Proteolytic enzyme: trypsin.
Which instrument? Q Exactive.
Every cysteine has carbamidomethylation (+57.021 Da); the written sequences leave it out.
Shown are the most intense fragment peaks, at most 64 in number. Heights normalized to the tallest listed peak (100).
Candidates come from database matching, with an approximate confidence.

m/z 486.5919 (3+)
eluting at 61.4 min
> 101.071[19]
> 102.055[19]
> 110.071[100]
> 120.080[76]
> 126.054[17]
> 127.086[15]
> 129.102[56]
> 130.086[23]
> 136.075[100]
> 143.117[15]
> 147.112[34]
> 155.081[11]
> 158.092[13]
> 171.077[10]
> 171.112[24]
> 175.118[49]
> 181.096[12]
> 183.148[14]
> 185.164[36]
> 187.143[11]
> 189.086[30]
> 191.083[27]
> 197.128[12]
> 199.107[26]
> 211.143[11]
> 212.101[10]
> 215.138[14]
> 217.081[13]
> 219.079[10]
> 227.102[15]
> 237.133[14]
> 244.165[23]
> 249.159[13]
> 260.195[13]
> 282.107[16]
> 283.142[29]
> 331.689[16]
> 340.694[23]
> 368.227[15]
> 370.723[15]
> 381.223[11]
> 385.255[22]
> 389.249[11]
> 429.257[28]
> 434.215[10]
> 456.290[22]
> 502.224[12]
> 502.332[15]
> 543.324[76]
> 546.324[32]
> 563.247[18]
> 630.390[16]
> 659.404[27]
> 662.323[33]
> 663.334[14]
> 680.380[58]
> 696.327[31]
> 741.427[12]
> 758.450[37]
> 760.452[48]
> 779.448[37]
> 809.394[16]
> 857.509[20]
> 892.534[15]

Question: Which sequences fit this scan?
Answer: M(ox)AEAFIVHSAPIR
Match confidence: very high
Alternative assignments: none close

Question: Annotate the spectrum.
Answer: 110.071 Imm-H; 120.080 Imm-F; 543.324 y5; 680.380 y6; 175.118 y1; 779.448 y7; 191.083 a2; 340.694 y6++; 456.290 y4; 385.255 y3; 102.055 Imm-E; 331.689 y6-H2O++; 368.227 y3-NH3; 892.534 y8; 158.092 y1-NH3; 502.224 b5-CH4SO; 155.081 b2-CH4SO; 381.223 y7-H2O++; 219.079 b2